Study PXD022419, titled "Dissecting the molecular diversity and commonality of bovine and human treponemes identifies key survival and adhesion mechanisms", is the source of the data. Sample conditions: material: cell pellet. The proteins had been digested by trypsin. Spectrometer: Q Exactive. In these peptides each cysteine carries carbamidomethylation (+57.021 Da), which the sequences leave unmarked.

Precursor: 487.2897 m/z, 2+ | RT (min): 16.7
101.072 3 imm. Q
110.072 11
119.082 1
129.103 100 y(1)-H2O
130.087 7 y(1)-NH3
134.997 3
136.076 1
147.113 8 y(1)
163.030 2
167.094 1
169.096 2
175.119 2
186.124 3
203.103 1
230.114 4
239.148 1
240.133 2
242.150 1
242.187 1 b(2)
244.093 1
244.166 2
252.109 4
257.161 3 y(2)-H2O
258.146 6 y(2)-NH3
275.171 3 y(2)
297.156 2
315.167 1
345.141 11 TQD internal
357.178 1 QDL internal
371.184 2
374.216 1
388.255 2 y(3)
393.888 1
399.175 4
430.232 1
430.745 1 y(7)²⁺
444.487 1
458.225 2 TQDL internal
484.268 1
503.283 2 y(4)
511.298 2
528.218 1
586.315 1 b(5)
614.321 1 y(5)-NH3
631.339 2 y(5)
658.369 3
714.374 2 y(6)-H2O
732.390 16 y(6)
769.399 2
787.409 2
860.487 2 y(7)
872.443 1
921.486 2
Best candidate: IKTQDLQK (secure, 99%)
Modifications: none
Formula: C42H76N12O14
Precursor mass error: +4.6 ppm
Explained intensity: 71%
Backbone bonds with an ion: 7 of 7
Neutral mass: 972.565 Da
Order taken from the database: none
Further peaks fit a co-eluting peptide: GKEFGGHIK, charge 2, m/z 486.77; its peaks: 186.124 b(2), 315.167 b(3), 511.298 y(5), 658.369 y(6), 787.409 y(7)